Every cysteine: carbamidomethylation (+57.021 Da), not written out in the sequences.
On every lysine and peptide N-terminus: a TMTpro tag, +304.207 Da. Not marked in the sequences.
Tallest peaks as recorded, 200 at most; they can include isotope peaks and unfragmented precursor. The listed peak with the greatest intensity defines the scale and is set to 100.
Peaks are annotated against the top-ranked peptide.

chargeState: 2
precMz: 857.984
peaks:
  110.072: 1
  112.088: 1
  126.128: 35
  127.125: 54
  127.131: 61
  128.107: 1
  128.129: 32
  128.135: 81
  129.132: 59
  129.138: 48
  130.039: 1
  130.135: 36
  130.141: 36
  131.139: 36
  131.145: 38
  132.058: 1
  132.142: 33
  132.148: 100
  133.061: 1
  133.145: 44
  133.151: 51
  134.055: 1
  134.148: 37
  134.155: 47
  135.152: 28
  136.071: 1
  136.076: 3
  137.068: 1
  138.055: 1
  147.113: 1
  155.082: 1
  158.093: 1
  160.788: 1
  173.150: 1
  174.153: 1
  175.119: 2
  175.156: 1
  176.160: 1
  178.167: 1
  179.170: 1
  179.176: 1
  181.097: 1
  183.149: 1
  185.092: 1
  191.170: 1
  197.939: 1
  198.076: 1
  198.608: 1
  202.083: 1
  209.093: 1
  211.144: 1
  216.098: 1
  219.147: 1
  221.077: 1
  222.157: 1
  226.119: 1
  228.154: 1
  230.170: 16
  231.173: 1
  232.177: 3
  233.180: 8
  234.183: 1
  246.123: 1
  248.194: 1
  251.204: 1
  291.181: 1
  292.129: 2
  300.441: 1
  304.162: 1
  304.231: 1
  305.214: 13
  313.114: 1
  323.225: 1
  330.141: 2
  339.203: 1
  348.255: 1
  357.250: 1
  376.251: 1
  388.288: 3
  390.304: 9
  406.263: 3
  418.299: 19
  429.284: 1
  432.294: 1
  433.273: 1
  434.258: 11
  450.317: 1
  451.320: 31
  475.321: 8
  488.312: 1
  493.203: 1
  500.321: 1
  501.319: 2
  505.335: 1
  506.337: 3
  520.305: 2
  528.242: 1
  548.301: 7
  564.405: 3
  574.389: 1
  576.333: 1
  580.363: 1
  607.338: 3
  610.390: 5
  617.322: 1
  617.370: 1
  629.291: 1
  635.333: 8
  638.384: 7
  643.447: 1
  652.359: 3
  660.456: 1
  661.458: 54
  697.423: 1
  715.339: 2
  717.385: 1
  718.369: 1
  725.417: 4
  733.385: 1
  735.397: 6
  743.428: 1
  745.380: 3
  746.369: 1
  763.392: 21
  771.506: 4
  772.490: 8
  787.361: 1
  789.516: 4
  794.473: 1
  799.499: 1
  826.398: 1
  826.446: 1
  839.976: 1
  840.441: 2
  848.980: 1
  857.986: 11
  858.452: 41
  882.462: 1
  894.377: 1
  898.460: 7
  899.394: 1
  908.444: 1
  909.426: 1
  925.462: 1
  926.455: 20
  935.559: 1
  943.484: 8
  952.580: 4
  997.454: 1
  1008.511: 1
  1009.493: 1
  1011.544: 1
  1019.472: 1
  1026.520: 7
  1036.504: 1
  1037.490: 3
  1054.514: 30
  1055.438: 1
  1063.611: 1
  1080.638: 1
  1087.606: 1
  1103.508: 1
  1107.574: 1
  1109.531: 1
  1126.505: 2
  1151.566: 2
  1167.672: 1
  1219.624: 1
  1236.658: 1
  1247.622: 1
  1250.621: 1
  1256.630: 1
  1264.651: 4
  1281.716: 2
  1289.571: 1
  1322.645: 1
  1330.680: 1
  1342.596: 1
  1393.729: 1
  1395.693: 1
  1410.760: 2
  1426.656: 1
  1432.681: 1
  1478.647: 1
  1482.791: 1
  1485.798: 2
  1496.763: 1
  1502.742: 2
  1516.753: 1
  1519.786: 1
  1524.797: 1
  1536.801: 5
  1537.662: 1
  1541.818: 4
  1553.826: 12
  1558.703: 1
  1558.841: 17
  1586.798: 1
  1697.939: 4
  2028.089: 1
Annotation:
m/z 451.320: y1
m/z 564.405: y2
m/z 661.458: y3
m/z 789.516: y4
m/z 952.580: y5
m/z 1080.638: y6
m/z 1167.672: y7
m/z 1281.716: y8
m/z 434.258: b1
m/z 548.301: b2
m/z 635.333: b3
m/z 763.392: b4
m/z 926.455: b5
m/z 1054.514: b6
m/z 1151.566: b7
m/z 1264.651: b8
m/z 643.447: y3-H2O
m/z 771.506: y4-H2O
m/z 772.490: y4-NH3
m/z 935.559: y5-NH3
m/z 1063.611: y6-NH3
m/z 617.322: b3-H2O
m/z 745.380: b4-H2O
m/z 746.369: b4-NH3
m/z 908.444: b5-H2O
m/z 909.426: b5-NH3
m/z 1036.504: b6-H2O
m/z 1037.490: b6-NH3
m/z 1247.622: b8-NH3
m/z 406.263: a1
m/z 520.305: a2
m/z 607.338: a3
m/z 735.397: a4
m/z 898.460: a5
m/z 1026.520: a6
m/z 1236.658: a8
m/z 848.980: parent-H2O^2
m/z 857.986: parent^2
m/z 183.149: internal PI-CO
m/z 202.083: internal NS
m/z 211.144: internal PI
m/z 216.098: internal SQ
m/z 226.119: internal QP
m/z 292.129: internal QY
m/z 330.141: internal NSQ
m/z 339.203: internal QPI
m/z 493.203: internal NSQY
m/z 136.076: imm(Y)
m/z 305.214: intact tag
m/z 126.128: tag reporter
m/z 127.125: tag reporter
m/z 127.131: tag reporter
m/z 128.129: tag reporter
m/z 128.135: tag reporter
m/z 129.132: tag reporter
m/z 129.138: tag reporter
m/z 130.135: tag reporter
m/z 130.141: tag reporter
m/z 131.139: tag reporter
m/z 131.145: tag reporter
m/z 132.142: tag reporter
m/z 132.148: tag reporter
m/z 133.145: tag reporter
m/z 133.151: tag reporter
m/z 134.148: tag reporter
m/z 134.155: tag reporter
m/z 135.152: tag reporter
Proposed peptides:
1) ENSQYQPIK - 99%
Modified residues: only the fixed ones; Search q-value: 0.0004; Protein: Complement C5 (C5, P01031)

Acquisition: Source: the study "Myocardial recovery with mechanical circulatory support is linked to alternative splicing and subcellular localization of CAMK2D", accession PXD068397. Sample: Homo sapiens. The study seeks molecular signatures of myocardial recovery (reverse remodeling) after left ventricular assist device support in heart failure. Paired pre- and post-LVAD myocardial samples from responders and non-responders, plus non-failing control hearts, were profiled by RNA-seq and TMT proteomics and phosphoproteomics, with follow-up in rodent cardiomyocytes and engineered heart tissues. The proteins had been digested by trypsin. Acquisition instrument: Q Exactive HF-X. Charge deconvolution was applied to those fragments whose charge was readable.